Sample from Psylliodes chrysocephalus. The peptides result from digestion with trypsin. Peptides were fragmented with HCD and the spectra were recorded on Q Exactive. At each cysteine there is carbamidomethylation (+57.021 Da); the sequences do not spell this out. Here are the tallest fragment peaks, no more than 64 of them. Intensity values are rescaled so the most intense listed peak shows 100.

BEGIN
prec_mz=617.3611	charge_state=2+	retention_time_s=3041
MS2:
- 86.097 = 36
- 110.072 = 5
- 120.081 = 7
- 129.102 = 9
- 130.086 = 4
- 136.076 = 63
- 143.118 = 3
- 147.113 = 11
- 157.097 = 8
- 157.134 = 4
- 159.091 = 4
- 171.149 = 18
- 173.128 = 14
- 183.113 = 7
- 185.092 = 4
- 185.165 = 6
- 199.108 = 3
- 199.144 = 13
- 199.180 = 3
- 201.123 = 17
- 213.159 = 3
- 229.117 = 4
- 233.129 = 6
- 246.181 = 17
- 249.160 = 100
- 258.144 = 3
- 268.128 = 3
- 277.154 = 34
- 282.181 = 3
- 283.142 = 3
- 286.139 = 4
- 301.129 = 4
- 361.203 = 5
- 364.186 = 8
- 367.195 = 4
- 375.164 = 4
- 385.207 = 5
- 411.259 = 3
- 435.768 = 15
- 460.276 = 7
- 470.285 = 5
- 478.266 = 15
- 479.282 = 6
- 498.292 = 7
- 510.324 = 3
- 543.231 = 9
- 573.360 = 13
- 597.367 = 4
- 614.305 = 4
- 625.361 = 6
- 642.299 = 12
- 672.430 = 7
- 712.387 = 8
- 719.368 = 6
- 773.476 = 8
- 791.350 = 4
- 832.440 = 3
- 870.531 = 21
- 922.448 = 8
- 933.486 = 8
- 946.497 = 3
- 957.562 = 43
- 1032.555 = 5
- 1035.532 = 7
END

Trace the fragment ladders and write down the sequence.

Charge 2+ and m/z 617.3611 put the neutral mass of the precursor at 1232.708 Da.

Reading the y ions from the C-terminus, with water plus a proton (19.018) as the start:
y1 147.113: +128.095 = K
y2 246.181: +99.068 = V
y4 460.276: +214.095 = possibly D + V (order not shown)
y5 573.360: +113.084 = L/I
y6 672.430: +99.070 = V
y7 773.476: +101.046 = T
y8 870.531: +97.055 = P
y9 957.562: +87.031 = S
Gap between the last y ion and the whole peptide (MH+): 276.15 = possibly L/I + Y (order not shown)

b ladder as read from the N-terminus, with a proton (1.007) as the base:
b2 277.154: +276.147 = possibly L/I + Y (order not shown)
b3 364.186: +87.032 = S

Result: [276.147]SPTVL[214.095]VK, incomplete where a mass is shown. Leu and Ile weigh the same, so both are written L.

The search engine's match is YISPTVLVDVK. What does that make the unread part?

YI weighs 276.147, for the gap of 276.147.
VD weighs 214.095, for the gap of 214.095.
The peptide's calculated mass is 1232.702 Da.

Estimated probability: 99%
Peaks accounted for: 147.113 -> y1 +K; 246.181 -> y2 +V; 460.276 -> y4 +VD; 573.360 -> y5 +L; 672.430 -> y6 +V; 773.476 -> y7 +T; 870.531 -> y8 +P; 435.768 -> y8^2; 957.562 -> y9 +S; 479.282 -> y9^2; 277.154 -> b2 +YI; 364.186 -> b3 +S; 129.102 -> y1-H2O; 130.086 -> y1-NH3; 249.160 -> a2; 157.097 -> SP-CO internal; 173.128 -> IS-CO internal; 183.113 -> IS-H2O internal; 185.092 -> SP internal; 185.165 -> VL-CO internal; 199.108 -> PT internal; 201.123 -> IS internal; 213.159 -> VL internal; 268.128 -> SPT-H2O internal; 286.139 -> SPT internal; 385.207 -> SPTV internal; 411.259 -> PTVL internal; 86.097 -> imm. L/I; 136.076 -> imm. Y